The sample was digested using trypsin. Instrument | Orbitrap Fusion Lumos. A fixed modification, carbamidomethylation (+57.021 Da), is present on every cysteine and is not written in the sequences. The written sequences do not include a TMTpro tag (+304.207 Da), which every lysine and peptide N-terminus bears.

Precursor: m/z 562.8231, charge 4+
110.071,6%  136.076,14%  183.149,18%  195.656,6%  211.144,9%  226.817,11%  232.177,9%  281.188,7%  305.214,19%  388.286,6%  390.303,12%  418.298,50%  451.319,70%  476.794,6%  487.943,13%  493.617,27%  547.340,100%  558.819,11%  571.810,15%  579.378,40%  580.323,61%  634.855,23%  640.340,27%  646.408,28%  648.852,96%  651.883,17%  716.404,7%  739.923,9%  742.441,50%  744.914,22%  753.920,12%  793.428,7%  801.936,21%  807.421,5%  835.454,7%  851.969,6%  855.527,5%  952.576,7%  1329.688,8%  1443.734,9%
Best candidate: IEVNGEGRHPLYQK - 99%
Molecular formula: C88[13C]14H164N24[15N]4O28
Mass error: +0.5 ppm
Bonds covered: 12 of 13
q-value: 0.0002
Order taken from the database: G7-R8
Peak identities:
547.340 b_2+
648.852 b_9++
451.319 y_1+
580.323 b_8++
418.298 b_1+
742.441 y_3+
579.378 y_2+
646.408 b_3+
640.340 b_9-NH3++
744.914 y_10++
801.936 y_11++
305.214 tag ion
183.149 int. PL-CO
651.883 y_8++
571.810 b_8-NH3++
136.076 imm(Y)
390.303 a_1+
753.920 b_11++
211.144 int. PL
793.428 y_11-NH3++
835.454 b_12++
716.404 y_9++
952.576 y_5+
476.794 y_5++
110.071 imm(H)
855.527 y_4+